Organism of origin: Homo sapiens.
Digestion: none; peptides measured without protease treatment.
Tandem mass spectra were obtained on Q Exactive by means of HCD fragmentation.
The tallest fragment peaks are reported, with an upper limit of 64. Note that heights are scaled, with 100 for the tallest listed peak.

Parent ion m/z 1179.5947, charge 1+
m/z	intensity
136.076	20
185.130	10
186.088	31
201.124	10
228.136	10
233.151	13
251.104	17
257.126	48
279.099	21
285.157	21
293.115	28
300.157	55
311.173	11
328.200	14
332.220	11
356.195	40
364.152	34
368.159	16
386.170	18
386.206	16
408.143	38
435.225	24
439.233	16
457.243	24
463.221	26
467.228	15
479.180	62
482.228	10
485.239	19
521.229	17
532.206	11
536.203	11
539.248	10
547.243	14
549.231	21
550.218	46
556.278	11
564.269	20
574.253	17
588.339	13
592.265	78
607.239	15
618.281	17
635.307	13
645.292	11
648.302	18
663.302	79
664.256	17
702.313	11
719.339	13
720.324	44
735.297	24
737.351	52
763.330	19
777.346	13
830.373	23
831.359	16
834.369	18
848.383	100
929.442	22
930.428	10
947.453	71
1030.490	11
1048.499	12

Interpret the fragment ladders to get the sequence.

The neutral mass calculated from the precursor m/z 1179.5947 and charge 1+ is 1178.587 Da.

y-ion ladder, read starting at the C-terminus, from H2O plus a proton (19.018):
y2 233.151: +214.133 = a gap that fits L/I + T (order open)
y3 332.220: +99.069 = V
y ion 588.339: +256.119 = a gap consistent with Q + Q
End of the y ladder to MH+: 591.26 = a gap of unknown composition

b ladder, read from the N-terminal end, beginning with a proton (1.007):
b2 185.130: +184.123 = a gap that fits A + L/I (order open)
b3 300.157: +115.027 = D
b4 463.221: +163.064 = Y
b5 592.265: +129.044 = E
b6 663.302: +71.037 = A
b7 720.324: +57.022 = G
b8 848.383: +128.059 = Q
b9 947.453: +99.070 = V
b10 1048.499: +101.046 = T
Delta (MH+ - H2O - last b): 113.09 = L/I

Result: <gap 184.123>DYEAGQVTL, incomplete where a mass is shown. Read L as L or I.

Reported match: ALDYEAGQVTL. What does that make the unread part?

184.123: AL, 184.121 by calculation
The peptide's calculated mass is 1178.582 Da.

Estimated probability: 0.99
Fragment annotation:
848.38  b8
663.30  b6
592.27  b5
947.45  b9
479.18  DYEA internal
300.16  b3
257.13  AGQ internal
720.32  b7
356.20  AGQV internal
408.14  DYE internal
364.15  YEA internal
186.09  GQ internal
293.12  YE internal
463.22  b4
435.23  a4
830.37  b8-H2O
929.44  b9-H2O
279.10  DY internal
285.16  GQV internal
136.08  Imm-Y
564.27  a5
386.17  EAGQ internal
251.10  DY-CO internal
574.25  b5-H2O
521.23  LDYE internal
831.36  b8-NH3
386.21  GQVT internal
635.31  a6
233.15  y2
588.34  y6
1048.50  b10
332.22  y3
645.29  b6-H2O
1030.49  b10-H2O
702.31  b7-H2O
228.14  QV internal
930.43  b9-NH3
185.13  b2
201.12  VT internal